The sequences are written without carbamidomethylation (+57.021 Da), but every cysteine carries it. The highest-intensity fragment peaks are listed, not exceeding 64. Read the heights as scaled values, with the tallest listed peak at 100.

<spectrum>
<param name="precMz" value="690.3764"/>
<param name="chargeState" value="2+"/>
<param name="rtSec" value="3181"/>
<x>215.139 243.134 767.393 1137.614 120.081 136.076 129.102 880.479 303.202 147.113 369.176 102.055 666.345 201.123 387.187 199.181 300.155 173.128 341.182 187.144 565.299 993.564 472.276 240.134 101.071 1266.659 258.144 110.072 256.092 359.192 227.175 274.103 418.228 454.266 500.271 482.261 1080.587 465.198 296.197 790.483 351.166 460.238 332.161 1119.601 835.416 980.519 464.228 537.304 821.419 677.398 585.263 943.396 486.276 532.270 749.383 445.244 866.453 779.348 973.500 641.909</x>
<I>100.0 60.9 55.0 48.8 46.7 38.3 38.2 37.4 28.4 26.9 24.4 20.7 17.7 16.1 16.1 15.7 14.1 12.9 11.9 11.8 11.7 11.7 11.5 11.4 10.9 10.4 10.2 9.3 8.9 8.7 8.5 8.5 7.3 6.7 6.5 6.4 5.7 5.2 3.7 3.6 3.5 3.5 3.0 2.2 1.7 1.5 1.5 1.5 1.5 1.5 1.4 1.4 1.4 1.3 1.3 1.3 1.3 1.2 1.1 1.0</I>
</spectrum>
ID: IEGSLITTFDGVK
Reliability: almost certain, 99%
PTMs: none; Molecular formula: C62H102N14O21; Cleavages seen: 11 of 12; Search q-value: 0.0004; Source protein: VWFD domain-containing protein (A0A8C2NQE2); Residues whose order the peaks leave open: G11-V12
Fragment ions: y1+ = 147.113, y3+ = 303.202, y4+ = 418.228, y5+ = 565.299, y6+ = 666.345, y7+ = 767.393, y8+ = 880.479, y9+ = 993.564, y10+ = 1080.587, y11+ = 1137.614, y12+ = 1266.659, b2+ = 243.134, b3+ = 300.155, b4+ = 387.187, b5+ = 500.271, y1-H2O+ = 129.102, y7-H2O+ = 749.383, y11-H2O+ = 1119.601, b4-H2O+ = 369.176, b5-H2O+ = 482.261, a2+ = 215.139, a4+ = 359.192, a5+ = 472.276, internal-SL-CO = 173.128, internal-LI-CO = 199.181, internal-SL = 201.123, internal-LI = 227.175, internal-GSL-H2O = 240.134, internal-EGS-H2O = 256.092, internal-GSL = 258.144, internal-EGS = 274.103, internal-TTFD = 465.198, imm. E = 102.055, imm. F = 120.081

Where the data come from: Species: Capra hircus. The sample: material: rumen fluid. Digestion: trypsin. Instrument = Q Exactive HF.